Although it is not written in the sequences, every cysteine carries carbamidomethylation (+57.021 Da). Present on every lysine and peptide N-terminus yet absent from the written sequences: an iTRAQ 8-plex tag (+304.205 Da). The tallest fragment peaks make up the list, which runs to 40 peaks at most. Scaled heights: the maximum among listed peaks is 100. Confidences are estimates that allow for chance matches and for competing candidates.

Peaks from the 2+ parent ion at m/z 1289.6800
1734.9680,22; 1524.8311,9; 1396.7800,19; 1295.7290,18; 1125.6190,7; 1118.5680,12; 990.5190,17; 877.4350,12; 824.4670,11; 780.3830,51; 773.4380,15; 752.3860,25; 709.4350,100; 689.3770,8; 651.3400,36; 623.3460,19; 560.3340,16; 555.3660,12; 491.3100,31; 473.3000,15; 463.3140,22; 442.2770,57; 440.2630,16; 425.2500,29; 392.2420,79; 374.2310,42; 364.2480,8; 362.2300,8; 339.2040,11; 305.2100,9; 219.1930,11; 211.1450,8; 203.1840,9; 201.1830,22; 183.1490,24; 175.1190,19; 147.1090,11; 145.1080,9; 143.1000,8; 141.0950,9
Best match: SVCEPLQTGITSIDAM[Oxidation]IPIGR
Chance of being right: 0.99
Modifications: oxidation on M16 | Error: +0.2 ppm | Bond coverage: 11 of 20 | Protein match: ATP synthase subunit alpha, chloroplastic (atpA, A0T0F1) | Organism: Phaeodactylum tricornutum | Order not fixed by the main ion series: T8-D14, A15-M16, P18-G20
Assignments: 175.1190: y1, 183.1490: internal PL-CO, 211.1450: internal PL, 305.2100: intact tag, 339.2040: internal PLQ, 364.2480: a1, 392.2420: b1, 425.2500: y4-NH3, 442.2770: y4, 463.3140: a2, 473.3000: b2-H2O, 491.3100: b2, 555.3660: y5, 623.3460: a3, 651.3400: b3, 709.4350: y7-CH4SO, 752.3860: a4, 773.4380: y7, 780.3830: b4, 877.4350: b5, 990.5190: b6, 1118.5680: b7, 1125.6190: y11-CH4SO, 1295.7290: y13-CH4SO, 1396.7800: y14-CH4SO, 1524.8311: y15-CH4SO, 1734.9680: y17-CH4SO

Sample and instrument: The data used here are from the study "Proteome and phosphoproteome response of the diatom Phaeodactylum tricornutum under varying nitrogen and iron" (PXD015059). The sample analysed here came from Phaeodactylum tricornutum. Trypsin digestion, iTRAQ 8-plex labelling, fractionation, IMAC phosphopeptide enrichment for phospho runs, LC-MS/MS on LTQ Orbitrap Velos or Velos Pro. Sample conditions: material: cells. Cleaved with trypsin. The experiment used LTQ Orbitrap Velos as its mass spectrometer.